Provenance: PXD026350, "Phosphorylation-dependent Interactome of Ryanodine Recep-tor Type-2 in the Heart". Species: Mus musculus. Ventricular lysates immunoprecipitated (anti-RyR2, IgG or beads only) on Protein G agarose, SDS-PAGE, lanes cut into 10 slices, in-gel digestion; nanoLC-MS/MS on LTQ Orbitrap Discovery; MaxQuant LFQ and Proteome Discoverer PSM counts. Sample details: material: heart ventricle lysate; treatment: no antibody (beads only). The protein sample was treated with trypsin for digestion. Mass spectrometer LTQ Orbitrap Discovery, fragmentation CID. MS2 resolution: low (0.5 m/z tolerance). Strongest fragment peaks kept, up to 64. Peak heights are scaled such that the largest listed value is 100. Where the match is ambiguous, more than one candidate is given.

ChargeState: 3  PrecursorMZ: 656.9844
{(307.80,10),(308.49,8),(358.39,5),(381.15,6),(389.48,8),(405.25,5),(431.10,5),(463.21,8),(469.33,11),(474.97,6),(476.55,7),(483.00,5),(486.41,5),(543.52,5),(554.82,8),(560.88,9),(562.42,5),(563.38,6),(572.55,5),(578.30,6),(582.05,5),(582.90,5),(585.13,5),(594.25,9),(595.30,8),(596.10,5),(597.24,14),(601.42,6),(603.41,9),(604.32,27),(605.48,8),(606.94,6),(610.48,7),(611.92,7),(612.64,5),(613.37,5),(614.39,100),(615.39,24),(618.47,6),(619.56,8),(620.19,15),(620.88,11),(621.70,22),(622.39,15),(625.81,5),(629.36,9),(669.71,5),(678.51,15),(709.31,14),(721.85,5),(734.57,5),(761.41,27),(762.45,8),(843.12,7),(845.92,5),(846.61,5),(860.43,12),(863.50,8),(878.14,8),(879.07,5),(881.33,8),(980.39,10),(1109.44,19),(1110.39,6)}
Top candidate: TIDW[+31.9898]VSFVEVM[+15.9949]PQNQK (likely)
Observed mass: 1967.931 Da
What each peak is:
{(307.80,10) "y5^2",(308.49,8) "?",(358.39,5) "?",(381.15,6) "?",(389.48,8) "?",(405.25,5) "?",(431.10,5) "?",(463.21,8) "?",(469.33,11) "?",(474.97,6) "?",(476.55,7) "?",(483.00,5) "?",(486.41,5) "?",(543.52,5) "?",(554.82,8) "?",(560.88,9) "?",(562.42,5) "?",(563.38,6) "?",(572.55,5) "?",(578.30,6) "?",(582.05,5) "?",(582.90,5) "?",(585.13,5) "?",(594.25,9) "?",(595.30,8) "?",(596.10,5) "?",(597.24,14) "y5-NH3",(601.42,6) "?",(603.41,9) "?",(604.32,27) "?",(605.48,8) "?",(606.94,6) "?",(610.48,7) "?",(611.92,7) "?",(612.64,5) "?",(613.37,5) "?",(614.39,100) "y5",(615.39,24) "y5 13C",(618.47,6) "y10^2",(619.56,8) "?",(620.19,15) "?",(620.88,11) "?",(621.70,22) "?",(622.39,15) "?",(625.81,5) "?",(629.36,9) "b5-H2O",(669.71,5) "?",(678.51,15) "b11^2",(709.31,14) "?",(721.85,5) "?",(734.57,5) "?",(761.41,27) "y6",(762.45,8) "y6 13C",(843.12,7) "?",(845.92,5) "?",(846.61,5) "?",(860.43,12) "y7",(863.50,8) "?",(878.14,8) "y14^2",(879.07,5) "?",(881.33,8) "b7",(980.39,10) "b8",(1109.44,19) "b9",(1110.39,6) "b9 13C"}